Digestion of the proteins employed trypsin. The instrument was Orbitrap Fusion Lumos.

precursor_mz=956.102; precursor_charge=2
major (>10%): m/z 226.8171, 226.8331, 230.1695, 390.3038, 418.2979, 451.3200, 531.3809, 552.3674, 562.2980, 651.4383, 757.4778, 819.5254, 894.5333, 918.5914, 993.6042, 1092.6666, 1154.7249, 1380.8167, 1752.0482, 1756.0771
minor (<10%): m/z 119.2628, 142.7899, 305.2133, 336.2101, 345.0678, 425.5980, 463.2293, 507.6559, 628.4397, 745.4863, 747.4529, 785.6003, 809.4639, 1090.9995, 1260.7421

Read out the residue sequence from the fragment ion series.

Given a precursor m/z of 956.102 and a charge of 2+, the neutral mass equals 1910.189 Da.

y series (read from the C-terminus; start 19.018, water plus a proton):
y1 451.3200: +432.3022 = K(+304.21)
y2 552.3674: +101.0474 = T
y3 651.4383: +99.0709 = V
y5 819.5254: +168.0871 = possibly A + P
y6 918.5914: +99.0660 = V
y8 1154.7249: +236.1335 = possibly H + V
y10 1380.8167: +226.0918 = possibly E + P
MH+ exceeds the last y ion by 530.38, corresponding to tentatively L/I + L/I, after taking off the terminal +304.21

Take a proton (1.007) as the start and read the b series from the N-terminus:
b1 418.2979: +417.2906 = L/I with the terminal +304.21
b2 531.3809: +113.0830 = L/I
b3 628.4397: +97.0588 = P
b4 757.4778: +129.0381 = E
b5 894.5333: +137.0555 = H
b6 993.6042: +99.0709 = V
b7 1092.6666: +99.0624 = V

Result: (tmtpro)-LLPEHVV[168.0871]VTK(tmtpro), incomplete where a mass is shown. L = Leu or Ile.

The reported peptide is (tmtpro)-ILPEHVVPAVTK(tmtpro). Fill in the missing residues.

Gap 168.0871 -> PA (168.090)
Calculated mass 1910.185 Da; observed 1910.189 Da.

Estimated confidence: firm, 99%
Peak identities:
451.32,y1
552.37,y2
651.44,y3
819.53,y5
918.59,y6
1154.72,y8
1380.82,y10
747.45,y11++
418.30,b1
531.38,b2
628.44,b3
757.48,b4
894.53,b5
993.60,b6
1092.67,b7
390.30,a1
463.23,int. PEHV
562.30,int. PEHVV
305.21,intact tag